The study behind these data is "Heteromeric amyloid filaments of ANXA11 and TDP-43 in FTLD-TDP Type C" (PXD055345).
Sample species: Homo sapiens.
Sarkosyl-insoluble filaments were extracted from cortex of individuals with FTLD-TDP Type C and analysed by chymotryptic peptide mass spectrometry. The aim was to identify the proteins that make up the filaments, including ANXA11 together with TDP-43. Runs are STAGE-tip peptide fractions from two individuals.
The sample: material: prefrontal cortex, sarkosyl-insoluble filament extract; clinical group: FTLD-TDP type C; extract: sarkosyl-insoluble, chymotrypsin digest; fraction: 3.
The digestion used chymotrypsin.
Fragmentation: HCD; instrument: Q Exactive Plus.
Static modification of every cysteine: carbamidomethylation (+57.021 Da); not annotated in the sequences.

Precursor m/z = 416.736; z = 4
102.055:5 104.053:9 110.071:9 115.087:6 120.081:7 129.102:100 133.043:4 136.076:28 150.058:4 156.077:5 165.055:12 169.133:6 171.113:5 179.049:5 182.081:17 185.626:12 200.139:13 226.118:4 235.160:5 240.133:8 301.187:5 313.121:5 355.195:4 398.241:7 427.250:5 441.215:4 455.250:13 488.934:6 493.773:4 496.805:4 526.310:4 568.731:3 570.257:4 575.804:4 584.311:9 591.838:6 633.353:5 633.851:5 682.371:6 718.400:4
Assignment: AKTPVNKKNIEKMY [99%]
Formula: C74H126N20O21S
Explained intensity: 38%
Bond coverage: 8 of 13
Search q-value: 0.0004
Protein: DNA-dependent protein kinase catalytic subunit (PRKDC, P78527)
Measured neutral mass: 1662.915 Da
Peak labels:
| m/z | ion |
|---|---|
| 102.055 | E immonium |
| 104.053 | M immonium |
| 136.076 | Y immonium |
| 182.081 | y1 |
| 200.139 | b2 |
| 301.187 | b3 |
| 313.121 | y2 |
| 398.241 | b4 |
| 441.215 | y3 |
| 455.250 | y11 3+ |
| 488.934 | y12 3+ |
| 570.257 | y4 |
| 575.804 | y9-NH3 2+ |
| 584.311 | y9 2+ |
| 633.851 | y10 2+ |
| 682.371 | y11 2+ |